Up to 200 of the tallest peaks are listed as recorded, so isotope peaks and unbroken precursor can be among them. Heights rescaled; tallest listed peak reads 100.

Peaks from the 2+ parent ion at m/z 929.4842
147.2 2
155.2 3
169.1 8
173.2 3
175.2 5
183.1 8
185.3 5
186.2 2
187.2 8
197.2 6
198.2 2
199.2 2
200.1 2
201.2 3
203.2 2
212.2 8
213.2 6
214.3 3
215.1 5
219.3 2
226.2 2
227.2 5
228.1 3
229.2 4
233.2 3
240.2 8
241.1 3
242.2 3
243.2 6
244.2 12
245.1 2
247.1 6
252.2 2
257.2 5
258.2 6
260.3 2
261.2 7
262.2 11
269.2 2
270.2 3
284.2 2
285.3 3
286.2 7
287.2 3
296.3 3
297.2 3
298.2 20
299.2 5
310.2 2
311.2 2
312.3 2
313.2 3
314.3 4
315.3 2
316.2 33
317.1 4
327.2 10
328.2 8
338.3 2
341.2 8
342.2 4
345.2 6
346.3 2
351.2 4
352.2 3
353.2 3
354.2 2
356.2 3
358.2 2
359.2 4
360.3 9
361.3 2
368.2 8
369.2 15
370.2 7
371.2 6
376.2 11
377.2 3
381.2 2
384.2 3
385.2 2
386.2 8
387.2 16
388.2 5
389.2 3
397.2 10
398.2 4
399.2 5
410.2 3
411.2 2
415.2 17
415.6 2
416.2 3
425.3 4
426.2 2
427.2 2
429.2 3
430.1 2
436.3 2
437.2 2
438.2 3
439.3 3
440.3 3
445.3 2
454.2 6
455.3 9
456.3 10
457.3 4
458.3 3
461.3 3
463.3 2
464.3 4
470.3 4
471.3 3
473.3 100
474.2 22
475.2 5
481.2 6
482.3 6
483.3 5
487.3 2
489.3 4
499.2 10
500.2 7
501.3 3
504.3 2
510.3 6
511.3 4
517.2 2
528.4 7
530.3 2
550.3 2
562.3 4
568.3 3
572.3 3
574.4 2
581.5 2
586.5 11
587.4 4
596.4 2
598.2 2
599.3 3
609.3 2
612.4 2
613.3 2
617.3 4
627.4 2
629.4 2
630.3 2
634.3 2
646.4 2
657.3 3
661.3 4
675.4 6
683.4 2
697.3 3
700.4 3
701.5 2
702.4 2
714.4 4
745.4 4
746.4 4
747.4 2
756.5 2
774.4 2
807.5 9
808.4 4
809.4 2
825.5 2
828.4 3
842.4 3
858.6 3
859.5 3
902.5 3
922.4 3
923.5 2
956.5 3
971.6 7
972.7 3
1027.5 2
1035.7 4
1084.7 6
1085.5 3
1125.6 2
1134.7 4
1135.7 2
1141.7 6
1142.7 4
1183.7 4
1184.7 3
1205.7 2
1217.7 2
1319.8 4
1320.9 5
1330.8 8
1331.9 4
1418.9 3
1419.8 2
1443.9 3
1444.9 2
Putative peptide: EADVIFVIEQQIPNDK (almost certain, 99%)
Mods: none | Explained intensity: 39% | Backbone bonds with an ion: 14 of 15 | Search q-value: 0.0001 | From protein: Apolipophorins (LOC408961, A0A7M7SQ18) | Location: 3078-3093 | Species: Apis mellifera | Observed mass: 1856.954 Da
Annotation:
147.2 y(1)+
173.2 a(2)+
183.1 b(2)-H2O+
201.2 b(2)+
244.2 y(2)-H2O+
262.2 y(2)+
298.2 b(3)-H2O+
316.2 b(3)+
358.2 y(3)-H2O+
376.2 y(3)+
377.2 y(3)+ iso1
387.2 a(4)+
397.2 b(4)-H2O+
398.2 b(4)-H2O+ iso1
415.2 b(4)+
455.3 y(4)-H2O+
456.3 y(4)-NH3+
473.3 y(4)+
474.2 y(4)+ iso1
510.3 b(5)-H2O+
528.4 b(5)+
568.3 y(5)-H2O+
586.5 y(5)+
587.4 y(5)+ iso1
675.4 b(6)+
714.4 y(6)+
774.4 b(7)+
825.5 y(7)-NH3+
842.4 y(7)+
971.6 y(8)+
972.7 y(8)+ iso1
1084.7 y(9)+
1085.5 y(9)+ iso1
1183.7 y(10)+
1184.7 y(10)+ iso1
1330.8 y(11)+
1331.9 y(11)+ iso1
1443.9 y(12)+
1444.9 y(12)+ iso1

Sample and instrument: The sample material stems from Apis mellifera. Experimental condition: material: hemocytes; extract: cell-surface tryptic shaving peptides. The digest was prepared with trypsin. For these measurements the instrument was Orbitrap Exploris 240 and fragmentation was done by HCD. MS2 resolution: low (0.5 m/z tolerance).